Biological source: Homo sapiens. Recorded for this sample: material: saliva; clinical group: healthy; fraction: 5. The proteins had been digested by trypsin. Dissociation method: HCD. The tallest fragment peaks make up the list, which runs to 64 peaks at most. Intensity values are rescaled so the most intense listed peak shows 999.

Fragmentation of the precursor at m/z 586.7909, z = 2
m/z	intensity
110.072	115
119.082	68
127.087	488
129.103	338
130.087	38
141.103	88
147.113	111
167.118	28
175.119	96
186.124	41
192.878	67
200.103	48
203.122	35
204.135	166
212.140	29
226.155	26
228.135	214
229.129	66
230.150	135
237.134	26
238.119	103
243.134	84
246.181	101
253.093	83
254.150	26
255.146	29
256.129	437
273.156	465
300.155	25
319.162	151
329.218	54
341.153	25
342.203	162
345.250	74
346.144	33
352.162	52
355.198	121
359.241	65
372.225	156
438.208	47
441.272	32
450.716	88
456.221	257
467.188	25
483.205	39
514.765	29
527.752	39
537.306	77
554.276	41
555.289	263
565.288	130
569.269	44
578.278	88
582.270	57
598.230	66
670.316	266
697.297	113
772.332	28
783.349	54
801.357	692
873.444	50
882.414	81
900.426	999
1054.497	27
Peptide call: (+43.01)-TKVMDVHDGK
Assignment confidence: almost certain, 98%
Chemical formula: C48H81N15O17S
Calculated monoisotopic mass: 1171.5656 Da
Share of listed intensity explained: 65%
Backbone bonds with an ion: 9 of 9
Taxon: Homo sapiens
Interpreted peaks:
110.072	115	imm H
119.082	68	unknown
127.087	488	unknown
129.103	338	y1-H2O
130.087	38	y1-NH3
141.103	88	unknown
147.113	111	y1
167.118	28	unknown
175.119	96	unknown
186.124	41	y2-H2O
192.878	67	unknown
200.103	48	unknown
203.122	35	unknown
204.135	166	y2
212.140	29	unknown
226.155	26	unknown
228.135	214	unknown
229.129	66	unknown
230.150	135	unknown
237.134	26	int(VH)
238.119	103	unknown
243.134	84	unknown
246.181	101	unknown
253.093	83	int(HD)
254.150	26	unknown
255.146	29	b2-H2O
256.129	437	b2-NH3
273.156	465	b2
300.155	25	unknown
319.162	151	y3
329.218	54	unknown
341.153	25	unknown
342.203	162	unknown
345.250	74	unknown
346.144	33	int(VMD)
352.162	52	int(DVH)
355.198	121	b3-NH3
359.241	65	unknown
372.225	156	b3
438.208	47	y4-H2O
441.272	32	unknown
450.716	88	y8(2+)
456.221	257	y4
467.188	25	int(DVHD)
483.205	39	int(MDVH)
514.765	29	y9(2+)
527.752	39	unknown
537.306	77	unknown
554.276	41	unknown
555.289	263	y5
565.288	130	unknown
569.269	44	unknown
578.278	88	parent-NH3(2+)
582.270	57	unknown
598.230	66	unknown
670.316	266	y6
697.297	113	unknown
772.332	28	unknown
783.349	54	y7-H2O
801.357	692	y7
873.444	50	unknown
882.414	81	y8-H2O
900.426	999	y8
1054.497	27	unknown